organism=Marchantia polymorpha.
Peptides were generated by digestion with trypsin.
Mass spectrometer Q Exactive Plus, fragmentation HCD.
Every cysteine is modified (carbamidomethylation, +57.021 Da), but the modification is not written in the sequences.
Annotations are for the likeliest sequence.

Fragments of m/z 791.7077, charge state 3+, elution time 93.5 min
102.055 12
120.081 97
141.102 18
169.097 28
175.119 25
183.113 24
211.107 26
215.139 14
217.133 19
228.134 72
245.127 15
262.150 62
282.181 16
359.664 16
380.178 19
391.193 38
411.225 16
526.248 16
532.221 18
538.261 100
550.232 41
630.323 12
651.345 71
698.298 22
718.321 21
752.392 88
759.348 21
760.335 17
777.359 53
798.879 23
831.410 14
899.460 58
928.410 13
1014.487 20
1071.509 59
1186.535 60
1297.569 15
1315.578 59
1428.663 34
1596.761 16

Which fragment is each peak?
175.119 (y1 +R) | 262.150 (y2 +S) | 391.193 (y3 +E) | 538.261 (y4 +F) | 651.345 (y5 +L) | 752.392 (y6 +T) | 899.460 (y7 +F) | 1014.487 (y8 +D) | 1071.509 (y9 +G) | 1186.535 (y10 +D) | 1315.578 (y11 +E) | 1428.663 (y12 +L) | 1596.761 (y14 +PA) | 798.879 (y14²⁺) | 228.134 (b2 +LN) | 630.323 (b6) | 777.359 (b7 +M[+15.9949]) | 245.127 (y2-NH3) | 1297.569 (y11-H2O) | 211.107 (b2-NH3) | 759.348 (b7-H2O) | 760.335 (b7-NH3) | 141.102 (int. PA-CO) | 169.097 (int. PA) | 215.139 (int. TL) | 282.181 (int. PAL) | 411.225 (int. PALE) | 526.248 (int. PALED) | 550.232 (int. PFGTM[+15.9949]) | 102.055 (immonium E) | 120.081 (immonium F)

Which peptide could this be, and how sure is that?
LNPFGTM[+15.9949]PALEDGDFTLFESR (99%)

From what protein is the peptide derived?
glutathione transferase (AXG93_2752s2040, A0A176VTQ0), residues 47 to 67.

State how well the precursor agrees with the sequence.
By calculation the m/z is 791.7071, which means an error of +0.8 ppm.

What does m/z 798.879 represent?
The ion at m/z 798.879 is y14²⁺, corresponding to the last 14 residues (PALEDGDFTLFESR), charge 2+.